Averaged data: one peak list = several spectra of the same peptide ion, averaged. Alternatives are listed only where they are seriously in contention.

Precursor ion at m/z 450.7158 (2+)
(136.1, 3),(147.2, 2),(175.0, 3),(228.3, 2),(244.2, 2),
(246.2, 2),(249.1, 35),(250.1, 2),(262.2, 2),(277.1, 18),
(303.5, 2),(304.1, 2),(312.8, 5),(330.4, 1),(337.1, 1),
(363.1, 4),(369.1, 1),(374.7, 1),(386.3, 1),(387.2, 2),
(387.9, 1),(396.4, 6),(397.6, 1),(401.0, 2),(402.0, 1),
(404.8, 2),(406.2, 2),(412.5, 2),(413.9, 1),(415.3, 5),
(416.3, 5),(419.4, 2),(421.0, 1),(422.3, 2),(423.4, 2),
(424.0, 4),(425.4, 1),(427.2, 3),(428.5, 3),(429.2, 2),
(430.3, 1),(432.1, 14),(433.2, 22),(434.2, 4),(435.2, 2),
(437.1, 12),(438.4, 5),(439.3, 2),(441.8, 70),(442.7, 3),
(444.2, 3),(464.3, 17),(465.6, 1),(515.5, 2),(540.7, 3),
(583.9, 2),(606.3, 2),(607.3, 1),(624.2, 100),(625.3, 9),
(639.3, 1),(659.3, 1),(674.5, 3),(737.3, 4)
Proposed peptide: YLC[+57.0215]TTSR
Estimated probability: 99%
Lower-ranked matches: none
Modifications: carbamidomethylation on C3
Molecular formula: C37H61N11O13S
Explained intensity: 64%
Backbone bonds with an ion: 6 of 6
Protein match: Serine/threonine-protein phosphatase PP1-2 (sds21, P23880)
Residues: 33-39
Residues whose order the peaks leave open: none
Assignments:
ion	m/z
y1	175.0
y2	262.2
y3	363.1
y4	464.3
y5	624.2
y6	737.3
b2	277.1
b3	437.1
a2	249.1
precursor-H2O^2	441.8
y5 isotope	625.3

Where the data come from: Sample origin: Schizosaccharomyces pombe. The data were collected using CID fragmentation. Fragment m/z values are accurate only to about 0.5.